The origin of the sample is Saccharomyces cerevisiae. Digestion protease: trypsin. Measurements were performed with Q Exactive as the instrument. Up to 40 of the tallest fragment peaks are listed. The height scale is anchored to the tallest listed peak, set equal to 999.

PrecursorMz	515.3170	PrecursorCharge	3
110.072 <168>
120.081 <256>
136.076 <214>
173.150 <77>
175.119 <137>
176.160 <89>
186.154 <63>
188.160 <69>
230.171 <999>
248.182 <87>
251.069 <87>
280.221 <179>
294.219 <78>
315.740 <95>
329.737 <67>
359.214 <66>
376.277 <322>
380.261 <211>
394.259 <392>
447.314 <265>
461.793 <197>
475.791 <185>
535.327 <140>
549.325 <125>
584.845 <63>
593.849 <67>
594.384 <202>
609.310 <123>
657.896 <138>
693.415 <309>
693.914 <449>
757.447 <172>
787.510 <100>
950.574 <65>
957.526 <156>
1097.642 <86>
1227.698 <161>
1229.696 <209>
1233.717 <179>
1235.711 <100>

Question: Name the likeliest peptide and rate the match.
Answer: {"(+229.16)-K(+229.16)AEYFAK(+229.16)": 0.99}

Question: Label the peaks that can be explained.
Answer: 120.081 imm(F), 136.076 imm(Y), 230.171 intact tag, 294.219 b1++, 329.737 b2++, 376.277 y1, 394.259 b3++, 447.314 y2, 475.791 b4++, 549.325 b5++, 584.845 b6++, 594.384 y3, 757.447 y4, 787.510 b3, 950.574 b4, 957.526 y6, 1097.642 b5

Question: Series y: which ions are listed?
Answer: y1, y2, y3, y4 and y6.